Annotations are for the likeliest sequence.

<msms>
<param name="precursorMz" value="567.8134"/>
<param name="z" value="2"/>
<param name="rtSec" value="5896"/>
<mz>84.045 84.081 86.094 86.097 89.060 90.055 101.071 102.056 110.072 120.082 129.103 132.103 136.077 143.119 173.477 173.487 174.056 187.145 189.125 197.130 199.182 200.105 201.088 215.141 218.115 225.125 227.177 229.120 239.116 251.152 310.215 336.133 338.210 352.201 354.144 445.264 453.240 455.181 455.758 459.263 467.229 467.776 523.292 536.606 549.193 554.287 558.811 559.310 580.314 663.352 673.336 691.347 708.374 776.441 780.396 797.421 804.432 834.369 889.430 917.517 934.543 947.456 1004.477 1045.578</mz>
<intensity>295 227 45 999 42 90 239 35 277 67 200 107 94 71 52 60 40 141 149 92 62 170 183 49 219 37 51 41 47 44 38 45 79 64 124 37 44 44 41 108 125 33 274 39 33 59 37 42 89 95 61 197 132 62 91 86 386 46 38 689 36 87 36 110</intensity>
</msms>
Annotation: 90.06 -> y1 +A | 218.12 -> y2 +Q | 797.42 -> y7 | 455.76 -> y8++ +I | 225.13 -> b2 +[Gln->pyro-Glu]-QL | 338.21 -> b3 +I | 453.24 -> b4 +D | 554.29 -> b5 +T | 691.35 -> b6 +H | 804.43 -> b7 +L | 917.52 -> b8 +L | 459.26 -> b8++ | 1045.58 -> b9 +Q | 523.29 -> b9++ | 200.11 -> y2-H2O | 201.09 -> y2-NH3 | 780.40 -> y7-NH3 | 673.34 -> b6-H2O | 84.05 -> a1 | 197.13 -> a2 | 310.22 -> a3 | 663.35 -> a6 | 776.44 -> a7 | 558.81 -> parent-H2O++ | 199.18 -> int(LI-CO) | 227.18 -> int(LI) | 229.12 -> int(ID) | 239.12 -> int(TH) | 251.15 -> int(HL) | 336.13 -> int(DTH-H2O) | 352.20 -> int(THL) | 354.14 -> int(DTH) | 467.23 -> int(IDTH) | 86.10 -> immonium L/I | 101.07 -> immonium Q | 110.07 -> immonium H | 559.31 -> parent-H2O++ 13C
Likeliest peptide: [Gln->pyro-Glu]-QLIDTHLLQA (high, 99%)
PTMs: cyclisation to pyroglutamate on the N-terminus | Elemental formula: C51H83N13O16 | Calculated mass: 1133.6081 Da | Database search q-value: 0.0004 | From protein: Protein PRRC2C (PRRC2C, Q9Y520) | Taxon: Homo sapiens | Precursor neutral mass: 1133.612 Da | Order not fixed by the main ion series: Q1-L2

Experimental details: The origin of the sample is Homo sapiens. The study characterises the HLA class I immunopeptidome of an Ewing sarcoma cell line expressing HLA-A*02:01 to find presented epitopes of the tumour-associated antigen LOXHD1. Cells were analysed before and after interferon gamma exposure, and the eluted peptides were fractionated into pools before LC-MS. The sample: run type: fraction series; strain: SK-N-MC expressing HLA-A*02:01; material: cells; health: Ewing sarcoma; treatment: interferon gamma; dose: 100 IU/mL; time: 24 h; extract: HLA class I peptides (bb7.2 immunoprecipitation); fraction: 3. Enzyme: none (no digestion step). These are HCD spectra acquired on Orbitrap Fusion.